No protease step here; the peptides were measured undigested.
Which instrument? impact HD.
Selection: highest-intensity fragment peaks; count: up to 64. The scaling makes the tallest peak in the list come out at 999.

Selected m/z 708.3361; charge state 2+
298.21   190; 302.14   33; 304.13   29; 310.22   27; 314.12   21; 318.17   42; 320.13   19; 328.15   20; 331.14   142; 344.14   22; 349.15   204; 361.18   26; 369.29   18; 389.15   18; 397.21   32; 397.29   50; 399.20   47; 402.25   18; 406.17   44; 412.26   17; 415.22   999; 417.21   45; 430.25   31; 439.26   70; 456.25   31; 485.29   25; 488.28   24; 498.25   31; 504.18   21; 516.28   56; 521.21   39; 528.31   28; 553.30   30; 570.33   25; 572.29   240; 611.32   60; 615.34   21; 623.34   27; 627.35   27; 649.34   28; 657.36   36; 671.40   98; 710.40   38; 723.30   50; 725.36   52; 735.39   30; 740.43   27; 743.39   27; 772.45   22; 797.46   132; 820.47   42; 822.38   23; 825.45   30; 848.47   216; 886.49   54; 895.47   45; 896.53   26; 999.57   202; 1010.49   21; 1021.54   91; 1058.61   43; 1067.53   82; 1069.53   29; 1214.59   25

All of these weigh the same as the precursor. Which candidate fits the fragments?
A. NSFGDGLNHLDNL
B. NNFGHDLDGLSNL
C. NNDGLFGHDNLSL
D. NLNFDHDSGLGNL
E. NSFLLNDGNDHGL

It is A, NSFGDGLNHLDNL. Tally of matched b and y ions: 10 for A, 0 for B, 0 for C, 0 for D and 3 for E.

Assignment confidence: near certain
Peak assignments: 331.14 = b3-H2O; 344.14 = y3-NH3; 349.15 = b3; 361.18 = y3; 389.15 = b4-NH3; 406.17 = b4; 456.25 = y4-H2O; 504.18 = b5-NH3; 521.21 = b5; 611.32 = y5; 725.36 = y6; 895.47 = y8; 1010.49 = y9; 1067.53 = y10; 1214.59 = y11